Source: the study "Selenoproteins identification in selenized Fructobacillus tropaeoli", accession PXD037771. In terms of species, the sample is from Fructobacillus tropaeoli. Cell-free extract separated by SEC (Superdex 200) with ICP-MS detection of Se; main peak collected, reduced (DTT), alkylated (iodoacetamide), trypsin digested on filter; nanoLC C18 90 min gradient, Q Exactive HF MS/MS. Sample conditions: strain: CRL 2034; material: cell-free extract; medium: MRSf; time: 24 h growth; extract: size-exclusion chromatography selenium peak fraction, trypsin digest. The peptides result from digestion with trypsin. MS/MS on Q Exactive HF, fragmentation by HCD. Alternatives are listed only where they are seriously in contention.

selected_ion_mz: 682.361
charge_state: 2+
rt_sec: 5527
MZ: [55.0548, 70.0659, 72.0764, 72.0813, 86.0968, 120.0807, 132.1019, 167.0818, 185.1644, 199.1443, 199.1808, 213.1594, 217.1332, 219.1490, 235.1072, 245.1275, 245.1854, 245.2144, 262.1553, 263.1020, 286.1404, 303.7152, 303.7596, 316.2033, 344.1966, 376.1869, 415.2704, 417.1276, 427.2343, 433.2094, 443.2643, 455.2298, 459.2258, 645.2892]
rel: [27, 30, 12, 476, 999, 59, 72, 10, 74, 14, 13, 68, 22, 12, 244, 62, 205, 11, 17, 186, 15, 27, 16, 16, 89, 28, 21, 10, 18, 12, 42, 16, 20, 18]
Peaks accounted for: y(1) +L (132.1019); y(2) +L (245.1854); b(2) +DF (263.1020); b(3) +I (376.1869); b(4) +G (433.2094); a(2) (235.1072); int(VL-CO) (185.1644); int(VV) (199.1443); int(VL) (213.1594); int(PF-CO) (217.1332); int(PF) (245.1275); int(IGD) (286.1404); int(PFV) (344.1966); int(PFVV) (443.2643); imm P (70.0659); imm V (72.0813); imm L/I (86.0968); imm F (120.0807)
Interpretation: DFIGDEPFVVLL, 55%